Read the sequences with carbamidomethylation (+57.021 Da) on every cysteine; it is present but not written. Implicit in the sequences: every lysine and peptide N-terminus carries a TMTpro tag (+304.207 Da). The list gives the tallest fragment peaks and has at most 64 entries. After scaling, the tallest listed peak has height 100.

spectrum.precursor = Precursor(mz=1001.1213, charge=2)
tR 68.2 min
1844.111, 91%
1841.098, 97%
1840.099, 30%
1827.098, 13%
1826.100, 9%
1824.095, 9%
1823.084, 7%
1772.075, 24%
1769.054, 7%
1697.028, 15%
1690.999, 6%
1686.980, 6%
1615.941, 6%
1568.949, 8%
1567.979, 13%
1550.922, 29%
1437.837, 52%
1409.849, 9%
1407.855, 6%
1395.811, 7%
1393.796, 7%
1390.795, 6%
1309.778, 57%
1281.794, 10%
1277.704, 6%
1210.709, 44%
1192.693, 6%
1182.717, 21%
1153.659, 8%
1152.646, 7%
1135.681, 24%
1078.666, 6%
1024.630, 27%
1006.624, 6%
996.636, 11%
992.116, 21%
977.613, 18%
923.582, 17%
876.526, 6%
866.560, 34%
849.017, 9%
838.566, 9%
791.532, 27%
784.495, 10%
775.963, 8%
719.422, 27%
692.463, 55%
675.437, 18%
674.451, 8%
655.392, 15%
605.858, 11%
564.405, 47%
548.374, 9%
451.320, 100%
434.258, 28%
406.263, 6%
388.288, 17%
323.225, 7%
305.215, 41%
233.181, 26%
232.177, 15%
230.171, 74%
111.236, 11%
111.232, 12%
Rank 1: EKGTWVQLK
Probability correct: 0.99
Molecular formula: C74[13C]21H156N16[15N]6O23 | Bond coverage: 8 of 8 | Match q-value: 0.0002 | Source protein: Large ribosomal subunit protein eL21 (RPL21, P46778) | Species: Homo sapiens | Neutral mass: 2000.228 Da | Order not shown by the fragments: none
Peak identities: 305.215 -> whole tag, 406.263 -> a(1), 434.258 -> b(1), 451.320 -> y(1), 564.405 -> y(2), 605.858 -> b(5)(2+), 655.392 -> b(6)(2+), 674.451 -> y(3)-18, 675.437 -> y(3)-17, 692.463 -> y(3), 719.422 -> b(7)(2+), 775.963 -> b(8)(2+), 784.495 -> y(8)(2+), 791.532 -> y(4), 838.566 -> a(2), 866.560 -> b(2), 923.582 -> b(3), 977.613 -> y(5), 992.116 -> prec-18(2+), 996.636 -> a(4), 1006.624 -> b(4)-18, 1024.630 -> b(4), 1078.666 -> y(6), 1135.681 -> y(7), 1182.717 -> a(5), 1192.693 -> b(5)-18, 1210.709 -> b(5), 1309.778 -> b(6), 1409.849 -> a(7), 1437.837 -> b(7), 1550.922 -> b(8), 1567.979 -> y(8)

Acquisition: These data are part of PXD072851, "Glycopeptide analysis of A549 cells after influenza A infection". Experimental condition: organism: Homo sapiens; influenza A virus; strain: A549; material: cells; fraction: F14. Cleavage enzyme: trypsin. The experiment used HCD for fragmentation.